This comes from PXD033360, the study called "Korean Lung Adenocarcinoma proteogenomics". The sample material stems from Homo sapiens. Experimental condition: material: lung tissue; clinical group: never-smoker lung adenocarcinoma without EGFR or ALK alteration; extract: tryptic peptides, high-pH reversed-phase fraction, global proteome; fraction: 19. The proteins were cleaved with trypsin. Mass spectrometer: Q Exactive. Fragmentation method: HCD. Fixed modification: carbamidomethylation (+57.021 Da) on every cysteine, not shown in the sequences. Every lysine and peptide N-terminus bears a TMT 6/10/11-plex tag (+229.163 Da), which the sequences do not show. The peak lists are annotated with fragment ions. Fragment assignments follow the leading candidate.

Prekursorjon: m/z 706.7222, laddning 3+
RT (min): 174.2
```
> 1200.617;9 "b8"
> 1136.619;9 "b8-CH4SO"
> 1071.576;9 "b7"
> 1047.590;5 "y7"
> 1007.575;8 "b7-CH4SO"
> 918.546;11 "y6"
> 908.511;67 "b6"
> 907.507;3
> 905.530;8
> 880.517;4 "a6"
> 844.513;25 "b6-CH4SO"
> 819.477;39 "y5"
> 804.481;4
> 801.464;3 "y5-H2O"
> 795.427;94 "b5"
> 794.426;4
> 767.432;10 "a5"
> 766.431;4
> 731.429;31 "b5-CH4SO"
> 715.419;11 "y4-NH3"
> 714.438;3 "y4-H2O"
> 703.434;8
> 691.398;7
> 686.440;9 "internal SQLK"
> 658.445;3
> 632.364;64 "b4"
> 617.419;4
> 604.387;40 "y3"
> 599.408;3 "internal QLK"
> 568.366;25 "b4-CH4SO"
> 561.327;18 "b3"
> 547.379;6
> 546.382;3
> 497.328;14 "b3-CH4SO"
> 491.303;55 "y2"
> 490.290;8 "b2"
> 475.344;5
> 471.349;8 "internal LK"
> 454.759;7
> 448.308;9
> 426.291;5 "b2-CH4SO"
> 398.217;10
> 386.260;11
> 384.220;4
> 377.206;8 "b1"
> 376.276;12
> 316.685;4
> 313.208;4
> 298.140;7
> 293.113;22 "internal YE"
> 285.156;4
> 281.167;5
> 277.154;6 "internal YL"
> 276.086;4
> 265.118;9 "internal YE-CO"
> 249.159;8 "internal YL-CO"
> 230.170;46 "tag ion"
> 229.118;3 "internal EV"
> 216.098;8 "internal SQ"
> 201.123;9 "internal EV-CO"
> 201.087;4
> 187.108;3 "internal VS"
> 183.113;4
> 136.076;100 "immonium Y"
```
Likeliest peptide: M[Oxidation]LAAYLYEVSQLKD (0.99)
Modifications: oxidation on M1; Chemical formula: C91[13C]8H158N18[15N]2O28S; Monoisotopic mass: 2117.1484 Da; Bonds covered: 11 of 13; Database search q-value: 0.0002; Taxon: Homo sapiens; Neutral mass: 2117.145 Da; Order taken from the database: S10-Q11, K13-D14